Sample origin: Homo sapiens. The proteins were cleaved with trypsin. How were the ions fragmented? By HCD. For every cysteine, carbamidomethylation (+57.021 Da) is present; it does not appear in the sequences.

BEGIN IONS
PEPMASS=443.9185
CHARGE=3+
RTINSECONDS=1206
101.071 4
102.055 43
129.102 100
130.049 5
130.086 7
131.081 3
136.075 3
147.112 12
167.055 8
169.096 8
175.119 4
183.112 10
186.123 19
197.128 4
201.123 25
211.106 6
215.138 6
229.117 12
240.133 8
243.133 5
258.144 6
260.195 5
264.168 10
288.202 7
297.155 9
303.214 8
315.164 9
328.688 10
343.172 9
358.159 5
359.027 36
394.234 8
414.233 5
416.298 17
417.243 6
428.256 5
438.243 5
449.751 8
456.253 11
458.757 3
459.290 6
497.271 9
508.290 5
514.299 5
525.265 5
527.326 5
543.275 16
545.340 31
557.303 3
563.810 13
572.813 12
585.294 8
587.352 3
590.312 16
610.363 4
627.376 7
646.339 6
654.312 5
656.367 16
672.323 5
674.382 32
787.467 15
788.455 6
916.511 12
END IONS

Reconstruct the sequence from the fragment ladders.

For precursor m/z 443.9185 and charge 3+: neutral mass 1328.734 Da.

y series, C-terminal residue first, counted from water plus a proton (19.018):
y1 147.112: +128.094 = K
y2 303.214: +156.102 = R
y3 416.298: +113.084 = L/I
y4 545.340: +129.042 = E
y5 674.382: +129.042 = E
y6 787.467: +113.085 = L/I
y7 916.511: +129.044 = E
Remaining mass between the last y ion and MH+: 413.23 = a gap (residues unknown)

b-ion ladder, read starting at the N-terminus, from a single proton (1.007):
b2 186.123: +185.116 = a mass that would fit G + K
b3 315.164: +129.041 = E
b4 414.233: +99.069 = V
b5 543.275: +129.042 = E
b6 656.367: +113.092 = L/I

That gives <185.116>EVELEELRK; these steps do not settle the rest. Read L as L or I.

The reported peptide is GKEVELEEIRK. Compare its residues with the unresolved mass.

185.116: GK, 185.116 by calculation
The peptide's calculated mass is 1328.730 Da.

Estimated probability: 99%
Fragment assignments: 102.055 = E immonium, 129.102 = y1-H2O, 130.086 = y1-NH3, 147.112 = y1, 169.096 = b2-NH3, 186.123 = b2, 201.123 = int. EV-CO, 211.106 = int. EV-H2O, 215.138 = int. EL-CO, 229.117 = int. EV, 240.133 = int. KE-H2O, 243.133 = int. EL, 258.144 = int. KE, 264.168 = y4-H2O(2+), 297.155 = b3-H2O, 303.214 = y2, 315.164 = b3, 328.688 = b6(2+), 358.159 = int. EVE, 394.234 = y6(2+), 414.233 = b4, 416.298 = y3, 438.243 = precursor-NH3(3+), 449.751 = y7-H2O(2+), 458.757 = y7(2+), 508.290 = y8(2+), 525.265 = b5-H2O, 527.326 = y4-H2O, 543.275 = b5, 545.340 = y4, 563.810 = y9-H2O(2+), 572.813 = y9(2+), 656.367 = b6, 674.382 = y5, 787.467 = y6, 916.511 = y7